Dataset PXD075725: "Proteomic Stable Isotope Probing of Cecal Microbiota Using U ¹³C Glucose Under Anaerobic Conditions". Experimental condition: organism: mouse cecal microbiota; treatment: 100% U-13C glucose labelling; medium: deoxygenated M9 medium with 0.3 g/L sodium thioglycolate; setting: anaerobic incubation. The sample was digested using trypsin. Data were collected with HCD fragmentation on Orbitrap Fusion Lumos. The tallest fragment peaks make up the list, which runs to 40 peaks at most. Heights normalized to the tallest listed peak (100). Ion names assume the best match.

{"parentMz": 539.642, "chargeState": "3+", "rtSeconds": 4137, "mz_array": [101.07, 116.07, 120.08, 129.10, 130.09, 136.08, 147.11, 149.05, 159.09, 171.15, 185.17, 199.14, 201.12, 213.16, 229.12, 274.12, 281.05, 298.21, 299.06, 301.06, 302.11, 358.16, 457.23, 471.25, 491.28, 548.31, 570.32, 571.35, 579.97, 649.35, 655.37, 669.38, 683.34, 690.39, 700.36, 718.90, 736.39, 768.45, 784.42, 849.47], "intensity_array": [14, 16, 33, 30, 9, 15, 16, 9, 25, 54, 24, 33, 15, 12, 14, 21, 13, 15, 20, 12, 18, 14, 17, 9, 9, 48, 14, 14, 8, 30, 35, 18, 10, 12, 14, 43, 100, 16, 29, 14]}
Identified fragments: {"y1": 147.11, "y5": 491.28, "y6": 548.31, "y7": 649.35, "y8": 736.39, "y9": 849.47, "b2": 199.14, "b3": 298.21, "b6": 655.37, "b7": 768.45, "y1-18": 129.10, "y1-17": 130.09, "a2": 171.15, "int VI-28": 185.17, "int IS": 201.12, "int VI": 213.16, "int DL": 229.12, "int IED": 358.16, "int VIED": 457.23, "int IEDL": 471.25}
Candidate peptides:
1. VVVIEDLISTGGSSLK, fairly confident, 90%
2. IVVIEDLVSTGGSSLK, doubtful, 10%
Formula: C71H125N17O25; Theoretical neutral mass: 1615.9033 Da; Intensity explained: 59%; Cleavages seen: 9 of 15; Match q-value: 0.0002; Observed mass: 1615.904 Da; Order not fixed by the main ion series: I4-D6, G12-L15